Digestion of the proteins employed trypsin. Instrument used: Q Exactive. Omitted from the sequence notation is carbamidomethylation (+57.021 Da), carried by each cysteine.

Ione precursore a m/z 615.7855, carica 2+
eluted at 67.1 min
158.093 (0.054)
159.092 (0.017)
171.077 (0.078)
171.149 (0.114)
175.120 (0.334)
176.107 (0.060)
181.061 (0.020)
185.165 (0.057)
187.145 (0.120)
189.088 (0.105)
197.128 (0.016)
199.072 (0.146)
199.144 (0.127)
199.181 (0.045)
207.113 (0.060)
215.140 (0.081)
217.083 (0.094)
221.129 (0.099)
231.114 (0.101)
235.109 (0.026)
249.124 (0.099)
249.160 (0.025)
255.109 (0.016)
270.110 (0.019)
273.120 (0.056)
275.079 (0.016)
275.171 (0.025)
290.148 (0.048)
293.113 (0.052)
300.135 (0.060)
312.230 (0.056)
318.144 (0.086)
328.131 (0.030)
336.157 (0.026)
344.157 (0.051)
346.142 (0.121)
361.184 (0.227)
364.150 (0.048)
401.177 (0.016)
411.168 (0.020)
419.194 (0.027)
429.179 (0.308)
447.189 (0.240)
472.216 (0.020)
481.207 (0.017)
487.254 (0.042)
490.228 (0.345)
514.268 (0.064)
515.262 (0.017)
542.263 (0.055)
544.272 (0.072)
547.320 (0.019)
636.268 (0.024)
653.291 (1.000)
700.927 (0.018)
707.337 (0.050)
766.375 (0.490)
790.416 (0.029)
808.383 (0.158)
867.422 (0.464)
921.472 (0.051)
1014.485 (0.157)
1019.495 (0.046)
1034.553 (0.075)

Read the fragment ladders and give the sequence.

Taking the precursor at m/z 615.7855 with its charge of 2+, we get a neutral mass of 1229.556 Da.

y ions read from the C-terminal end; the starting point is water plus a proton (19.018):
y1 175.120: +156.102 = R
y2 290.148: +115.028 = D
y3 361.184: +71.036 = A
y4 490.228: +129.044 = E
y5 653.291: +163.063 = Y
y6 766.375: +113.084 = L/I
y7 867.422: +101.047 = T
y8 1014.485: +147.063 = F
Interval from the last y ion to the full peptide (MH+): 216.08 = perhaps D + T, or E + S (order unknown)

b-ion series, N-terminus onward, starting at 1.007 (a proton):
b2 217.083: +216.076 = perhaps D + T, or E + S (order unknown)
b3 364.150: +147.067 = F

These singly charged ions give only part of the sequence: {216.076}FTLYEADR. Leu and Ile weigh the same, so both are written L.

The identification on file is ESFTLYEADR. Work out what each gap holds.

- ES: calculated 216.075, observed 216.076
The whole peptide comes to 1229.556 Da, against 1229.556 measured.

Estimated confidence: 99%
Marked peaks:
ion	m/z
y1	175.12
y2	290.15
y3	361.18
y4	490.23
y5	653.29
y6	766.38
y7	867.42
y8	1014.49
b2	217.08
b3	364.15
y1-NH3	158.09
y2-NH3	273.12
y3-NH3	344.16
y4-H2O	472.22
y5-NH3	636.27
y5-H2O++	318.14
y9-H2O++	542.26
b2-H2O	199.07
b3-H2O	346.14
b4-H2O	447.19
a2	189.09
a3	336.16
internal TL-CO	187.15
internal TL-H2O	197.13
internal SF-CO	207.11
internal TL	215.14
internal FT-CO	221.13
internal FT-H2O	231.11
internal SF	235.11
internal FT	249.12
internal YE	293.11